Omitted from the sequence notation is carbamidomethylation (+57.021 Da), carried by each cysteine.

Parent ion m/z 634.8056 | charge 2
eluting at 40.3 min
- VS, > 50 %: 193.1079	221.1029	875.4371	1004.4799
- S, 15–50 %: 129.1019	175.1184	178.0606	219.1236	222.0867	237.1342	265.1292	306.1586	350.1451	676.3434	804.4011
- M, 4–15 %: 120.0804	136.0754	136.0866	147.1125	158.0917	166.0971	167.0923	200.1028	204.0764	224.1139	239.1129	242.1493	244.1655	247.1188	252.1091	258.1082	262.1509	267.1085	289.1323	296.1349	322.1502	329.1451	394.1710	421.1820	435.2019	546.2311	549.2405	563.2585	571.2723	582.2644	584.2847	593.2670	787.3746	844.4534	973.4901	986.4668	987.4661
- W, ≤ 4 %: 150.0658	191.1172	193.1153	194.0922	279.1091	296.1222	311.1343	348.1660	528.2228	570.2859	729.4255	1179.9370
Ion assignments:
mz,ion
1004.4799,y8
875.4371,y7
175.1184,y1
306.1586,y2
804.4011,y6
265.1292,b2
676.3434,y5
237.1342,a2
563.2585,y4
158.0917,y1-NH3
394.1710,b3
289.1323,y2-NH3
329.1451,internal-EAQ
986.4668,y8-H2O
200.1028,internal-AQ
242.1493,internal-QI
593.2670,b5
787.3746,y6-NH3
571.2723,y9++
267.1085,internal-HE
247.1188,b2-H2O
435.2019,y3
546.2311,y4-NH3
239.1129,internal-HE-CO
258.1082,internal-QE
311.1343,internal-EAQ-H2O
Top candidate: [Delta:H(2)C(2)]-THEAQIQEMR, 90%
Error: -1.0 ppm; Explained intensity: 51%; Bonds covered: 9 of 9; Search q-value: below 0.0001; Organism: Homo sapiens; Precursor neutral mass: 1267.597 Da

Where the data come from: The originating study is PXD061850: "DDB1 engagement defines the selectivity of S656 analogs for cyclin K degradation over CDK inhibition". Sample from Homo sapiens. Proteins were proteolysed with trypsin. Which instrument and fragmentation? Q Exactive HF and HCD.